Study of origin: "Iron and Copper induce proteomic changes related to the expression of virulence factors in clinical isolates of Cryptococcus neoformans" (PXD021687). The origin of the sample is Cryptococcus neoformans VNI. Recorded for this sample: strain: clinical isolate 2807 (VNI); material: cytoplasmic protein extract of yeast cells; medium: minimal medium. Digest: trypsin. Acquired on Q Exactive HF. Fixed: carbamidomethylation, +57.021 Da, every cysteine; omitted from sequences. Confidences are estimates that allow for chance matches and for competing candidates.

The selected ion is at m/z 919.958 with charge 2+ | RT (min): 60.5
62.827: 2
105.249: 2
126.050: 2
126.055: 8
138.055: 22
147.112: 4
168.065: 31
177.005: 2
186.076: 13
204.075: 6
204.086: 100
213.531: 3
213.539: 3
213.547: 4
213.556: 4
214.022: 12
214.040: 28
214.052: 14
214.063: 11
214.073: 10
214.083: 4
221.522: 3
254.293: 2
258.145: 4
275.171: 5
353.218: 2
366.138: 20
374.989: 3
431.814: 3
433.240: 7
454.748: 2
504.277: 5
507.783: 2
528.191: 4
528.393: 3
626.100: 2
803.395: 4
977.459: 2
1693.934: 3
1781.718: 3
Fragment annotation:
- 433.24: y4
- 275.17: y2
- 504.28: y5
- 803.40: y8
- 258.15: y2-NH3
- 147.11: y1
Call: WSGNELHVLANNAGTQK
Match confidence: strong, 90%
Close rivals: n/a
Modified residues: none
Formula: C79H123N25O26
Calculated mass: 1837.9071 Da
Backbone bonds with an ion: 5 of 16
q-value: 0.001
Source protein: Glucose and ribitol dehydrogenase (CNAG_00984, J9VLN0)
Residues: 136-152
Neutral mass: 1837.901 Da
Residues the ladder does not order: W1-L9, A10-N12, G14-T15